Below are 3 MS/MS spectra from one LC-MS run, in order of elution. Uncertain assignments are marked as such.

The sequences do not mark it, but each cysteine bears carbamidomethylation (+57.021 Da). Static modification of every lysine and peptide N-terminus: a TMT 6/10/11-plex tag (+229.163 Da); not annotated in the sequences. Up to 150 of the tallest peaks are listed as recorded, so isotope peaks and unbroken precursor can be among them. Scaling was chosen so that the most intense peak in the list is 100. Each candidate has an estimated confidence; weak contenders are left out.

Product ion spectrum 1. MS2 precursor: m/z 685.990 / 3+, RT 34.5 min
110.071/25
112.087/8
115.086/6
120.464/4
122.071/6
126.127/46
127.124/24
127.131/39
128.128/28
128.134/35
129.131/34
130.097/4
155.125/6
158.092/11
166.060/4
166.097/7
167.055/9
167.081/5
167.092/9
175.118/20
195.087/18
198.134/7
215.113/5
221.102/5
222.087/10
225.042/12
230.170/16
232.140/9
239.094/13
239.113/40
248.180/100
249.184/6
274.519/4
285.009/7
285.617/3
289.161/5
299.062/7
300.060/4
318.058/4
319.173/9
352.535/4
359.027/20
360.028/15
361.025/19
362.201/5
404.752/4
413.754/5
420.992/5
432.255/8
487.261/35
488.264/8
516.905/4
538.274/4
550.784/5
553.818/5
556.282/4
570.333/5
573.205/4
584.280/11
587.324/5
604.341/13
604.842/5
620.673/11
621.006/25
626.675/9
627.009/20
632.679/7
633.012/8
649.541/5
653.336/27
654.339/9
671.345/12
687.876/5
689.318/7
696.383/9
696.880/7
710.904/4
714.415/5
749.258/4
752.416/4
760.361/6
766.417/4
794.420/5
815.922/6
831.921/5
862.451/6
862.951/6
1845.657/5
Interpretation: T(ph)HTTALAGRS(ph)PSPASGR
Certainty: 65%
Other possibilities: T(ph)HTTALAGRSPS(ph)PASGR, 10%; THT(ph)TALAGRS(ph)PSPASGR, 5%
The fragments leave the site open.
Protein's organism: Homo sapiens
Precursor neutral mass: 2054.948 Da
Matched peaks for the leading candidate:
- 110.071: imm H
- 112.087: imm R-NH3
- 126.127: reporter
- 127.124: reporter
- 127.131: reporter
- 128.128: reporter
- 128.134: reporter
- 129.131: reporter
- 158.092: y1-NH3
- 175.118: y1
- 215.113: y2-NH3
- 230.170: intact tag
- 232.140: y2
- 319.173: y3
- 362.201: b5-H3PO4(2+)
- 487.261: y5
- 488.264: y5 isotope
- 556.282: y6-H2O
- 653.336: precursor-H3PO4(3+)
- 671.345: y7

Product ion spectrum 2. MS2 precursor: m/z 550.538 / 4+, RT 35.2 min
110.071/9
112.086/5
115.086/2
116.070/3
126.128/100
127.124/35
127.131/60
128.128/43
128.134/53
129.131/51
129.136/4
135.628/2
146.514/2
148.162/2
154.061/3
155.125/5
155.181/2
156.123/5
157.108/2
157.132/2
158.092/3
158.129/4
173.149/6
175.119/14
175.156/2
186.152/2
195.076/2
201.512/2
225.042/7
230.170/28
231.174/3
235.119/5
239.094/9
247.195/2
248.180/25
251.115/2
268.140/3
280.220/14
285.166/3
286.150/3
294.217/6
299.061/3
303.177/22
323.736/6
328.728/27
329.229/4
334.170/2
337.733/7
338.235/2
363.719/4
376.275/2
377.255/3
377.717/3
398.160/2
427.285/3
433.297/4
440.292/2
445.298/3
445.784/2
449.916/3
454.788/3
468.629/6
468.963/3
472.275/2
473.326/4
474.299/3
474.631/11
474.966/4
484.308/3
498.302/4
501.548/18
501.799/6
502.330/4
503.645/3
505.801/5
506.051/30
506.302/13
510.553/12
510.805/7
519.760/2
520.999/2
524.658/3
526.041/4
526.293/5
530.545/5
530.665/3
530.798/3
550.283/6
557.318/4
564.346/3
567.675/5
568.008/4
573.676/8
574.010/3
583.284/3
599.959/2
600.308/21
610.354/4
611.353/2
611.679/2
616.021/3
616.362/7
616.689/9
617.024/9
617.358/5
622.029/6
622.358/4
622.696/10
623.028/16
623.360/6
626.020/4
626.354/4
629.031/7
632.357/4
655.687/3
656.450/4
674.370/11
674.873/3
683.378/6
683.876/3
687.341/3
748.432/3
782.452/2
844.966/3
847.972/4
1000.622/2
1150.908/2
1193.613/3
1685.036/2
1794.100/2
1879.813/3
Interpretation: KS(ph)PHS(ph)KSPAEQR
Certainty: 80%
Other possibilities: KS(ph)PHSKS(ph)PAEQR, 20%
The fragments leave the site open.
Protein's organism: Homo sapiens
Precursor neutral mass: 2198.123 Da
Matched peaks for the leading candidate:
- 110.071: imm H
- 112.086: imm R-NH3
- 126.128: reporter
- 127.124: reporter
- 127.131: reporter
- 128.128: reporter
- 128.134: reporter
- 129.131: reporter
- 129.136: reporter
- 157.108: y1-H2O
- 158.092: y1-NH3
- 175.119: y1
- 230.170: intact tag
- 231.174: intact tag isotope
- 285.166: y2-H2O
- 286.150: y2-NH3
- 294.217: b1(2+)
- 303.177: y2
- 328.728: b2-H3PO4(2+)
- 329.229: b2-H3PO4(2+) isotope
- 377.255: b3-H3PO4(2+)
- 377.717: b2(2+)
- 445.784: b4-H3PO4(2+)
- 526.041: precursor-H3PO4(4+)
- 526.293: precursor-H3PO4(4+) isotope
- 557.318: y8-H3PO4(2+)
- 583.284: y5-NH3
- 600.308: y5
- 656.450: b2-H3PO4
- 674.370: y10-H3PO4(2+)
- 674.873: y10-H3PO4(2+) isotope
- 687.341: y6

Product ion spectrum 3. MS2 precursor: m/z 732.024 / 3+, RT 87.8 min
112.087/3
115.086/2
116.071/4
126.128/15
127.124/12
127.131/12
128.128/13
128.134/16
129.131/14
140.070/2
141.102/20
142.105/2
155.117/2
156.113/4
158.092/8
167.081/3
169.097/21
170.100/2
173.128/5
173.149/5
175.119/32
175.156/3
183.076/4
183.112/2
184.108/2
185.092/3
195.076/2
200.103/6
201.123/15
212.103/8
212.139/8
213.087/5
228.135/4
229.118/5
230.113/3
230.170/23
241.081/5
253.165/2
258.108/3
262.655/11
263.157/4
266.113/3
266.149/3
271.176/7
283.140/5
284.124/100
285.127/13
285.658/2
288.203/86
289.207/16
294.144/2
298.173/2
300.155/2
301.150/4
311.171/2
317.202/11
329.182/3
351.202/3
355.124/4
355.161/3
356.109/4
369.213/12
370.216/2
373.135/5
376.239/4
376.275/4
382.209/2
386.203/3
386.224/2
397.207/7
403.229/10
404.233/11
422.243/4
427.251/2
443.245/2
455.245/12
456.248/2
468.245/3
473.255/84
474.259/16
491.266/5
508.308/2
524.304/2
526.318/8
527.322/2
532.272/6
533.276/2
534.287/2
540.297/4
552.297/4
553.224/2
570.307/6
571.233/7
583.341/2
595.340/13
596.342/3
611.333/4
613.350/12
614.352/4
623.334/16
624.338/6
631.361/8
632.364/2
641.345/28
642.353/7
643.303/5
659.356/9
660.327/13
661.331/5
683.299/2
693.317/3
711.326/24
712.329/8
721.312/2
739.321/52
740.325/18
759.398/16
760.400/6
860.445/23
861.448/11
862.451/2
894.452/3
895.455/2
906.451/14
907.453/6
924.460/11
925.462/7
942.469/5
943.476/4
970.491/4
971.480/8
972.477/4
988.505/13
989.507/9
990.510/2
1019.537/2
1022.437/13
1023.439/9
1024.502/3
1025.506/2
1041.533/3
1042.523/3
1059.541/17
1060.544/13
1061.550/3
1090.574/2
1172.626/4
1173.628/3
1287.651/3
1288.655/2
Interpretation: SSS(ph)PAPADIAQTVQEDLR
Certainty: 98%
Calculated monoisotopic mass: 2193.0517 Da
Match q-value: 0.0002
Protein's organism: Homo sapiens
Precursor neutral mass: 2193.050 Da
Matched peaks:
- 112.087: imm R-NH3
- 126.128: reporter
- 127.124: reporter
- 127.131: reporter
- 128.128: reporter
- 128.134: reporter
- 129.131: reporter
- 141.102: PA-CO internal
- 142.105: PA-CO internal isotope
- 158.092: y1-NH3
- 169.097: PA internal
- 170.100: PA internal isotope
- 173.128: TV-CO internal
- 175.119: y1
- 183.112: TV-H2O internal
- 200.103: AQ internal
- 201.123: TV internal
- 212.103: QT-H2O internal
- 228.135: VQ internal
- 229.118: DI internal
- 230.113: QT internal
- 230.170: intact tag
- 258.108: QE internal
- 266.149: PAP internal
- 271.176: y2-NH3
- 283.140: AQT-H2O internal
- 284.124: PAD internal
- 285.127: PAD internal isotope
- 288.203: y2
- 289.207: y2 isotope
- 300.155: ADI internal
- 301.150: AQT internal
- 311.171: QTV-H2O internal
- 317.202: b1
- 329.182: QTV internal
- 355.124: QED-H2O internal
- 355.161: APAD internal
- 373.135: QED internal
- 376.239: a2
- 386.203: y3-NH3
- 386.224: b2-H2O
- 397.207: PADI internal
- 403.229: y3
- 404.233: b2
- 468.245: PADIA internal
- 473.255: b3-H3PO4
- 474.259: b3-H3PO4 isotope
- 532.272: y4
- 533.276: y4 isotope
- 553.224: b3-H2O
- 570.307: b4-H3PO4
- 571.233: b3
- 641.345: b5-H3PO4
- 642.353: b5-H3PO4 isotope
- 643.303: y5-NH3
- 660.327: y5
- 661.331: y5 isotope
- 711.326: a5
- 712.329: a5 isotope
- 721.312: b5-H2O
- 739.321: b5
- 740.325: b5 isotope
- 759.398: y6
- 760.400: y6 isotope
- 860.445: y7
- 861.448: y7 isotope
- 862.451: y7 2nd isotope
- 924.460: b8-H3PO4
- 925.462: b8-H3PO4 isotope
- 970.491: y8-H2O
- 971.480: y8-NH3
- 972.477: y8-NH3 isotope
- 988.505: y8
- 989.507: y8 isotope
- 990.510: y8 2nd isotope
- 1022.437: b8
- 1023.439: b8 isotope
- 1041.533: y9-H2O
- 1042.523: y9-NH3
- 1059.541: y9
- 1060.544: y9 isotope
- 1061.550: y9 2nd isotope
- 1172.626: y10
- 1173.628: y10 isotope
- 1287.651: y11
- 1288.655: y11 isotope

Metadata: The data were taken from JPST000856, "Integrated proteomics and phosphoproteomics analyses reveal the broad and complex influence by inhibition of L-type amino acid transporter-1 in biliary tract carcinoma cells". Sampled organism(s): Homo sapiens. Conditions of this sample: strain: HuCCT1; material: biliary tract cancer cells; extract: IMAC phosphopeptide enrichment. Digestion: trypsin. The measurements were made on Q Exactive.